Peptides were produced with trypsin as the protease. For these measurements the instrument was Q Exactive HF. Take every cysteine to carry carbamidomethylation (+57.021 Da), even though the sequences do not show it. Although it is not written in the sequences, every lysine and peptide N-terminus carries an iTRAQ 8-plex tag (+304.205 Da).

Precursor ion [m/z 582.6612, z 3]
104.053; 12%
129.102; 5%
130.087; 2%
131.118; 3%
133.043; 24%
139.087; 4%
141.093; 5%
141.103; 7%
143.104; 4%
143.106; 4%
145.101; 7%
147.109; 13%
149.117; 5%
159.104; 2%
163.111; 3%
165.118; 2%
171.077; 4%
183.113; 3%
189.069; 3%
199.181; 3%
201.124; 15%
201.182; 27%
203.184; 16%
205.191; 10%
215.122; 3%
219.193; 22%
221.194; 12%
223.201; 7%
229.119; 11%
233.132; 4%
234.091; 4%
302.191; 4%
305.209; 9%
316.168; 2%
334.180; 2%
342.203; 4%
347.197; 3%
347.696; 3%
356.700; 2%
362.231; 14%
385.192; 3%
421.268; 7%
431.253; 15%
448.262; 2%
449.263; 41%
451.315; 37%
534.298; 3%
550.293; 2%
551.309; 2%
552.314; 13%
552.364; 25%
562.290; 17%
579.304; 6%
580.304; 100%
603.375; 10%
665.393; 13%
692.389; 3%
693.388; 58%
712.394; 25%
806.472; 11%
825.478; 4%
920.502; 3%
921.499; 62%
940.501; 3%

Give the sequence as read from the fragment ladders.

Precursor record: m/z 582.6612 | charge 3+ | neutral mass 1744.962 Da.

The y-ion series, read from the C-terminus, with a start of 19.018 (water plus a proton):
y1 451.315: +432.297 = K(+304.21)
y2 552.364: +101.049 = T
y3 712.394: +160.030 = C(+57.02)
y4 825.478: +113.084 = L/I
y5 940.501: +115.023 = D
Subtract the last y ion from the whole peptide (MH+): 805.47 = a gap, not read here

b-ion ladder, read starting at the N-terminus, from a single proton (1.007):
b1 362.231: +361.224 = G with the terminal +304.21
b2 449.263: +87.032 = S
b3 580.304: +131.041 = M
b4 693.388: +113.084 = L/I
b5 806.472: +113.084 = L/I
b6 921.499: +115.027 = D

For the matched peptide, GSMILDICTK, the calculated mass is 1744.968 Da. The steps do not tell L from I, so the letters chosen there are not shown by the ladders.

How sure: 0.99
Annotated peaks: 580.304: b3+, 921.499: b6+, 693.388: b4+, 449.263: b2+, 451.315: y1+, 712.394: y3+, 552.364: y2+, 133.043: Imm-C(cam), 562.290: b3-H2O+, 201.124: LD-CO internal, 431.253: b2-H2O+, 362.231: b1+, 665.393: a4+, 552.314: a3+, 104.053: Imm-M, 229.119: LD internal, 806.472: b5+, 305.209: cleaved tag, 421.268: a2+, 342.203: ILD internal, 825.478: y4+, 940.501: y5+, 347.696: y3-H2O++, 356.700: y3++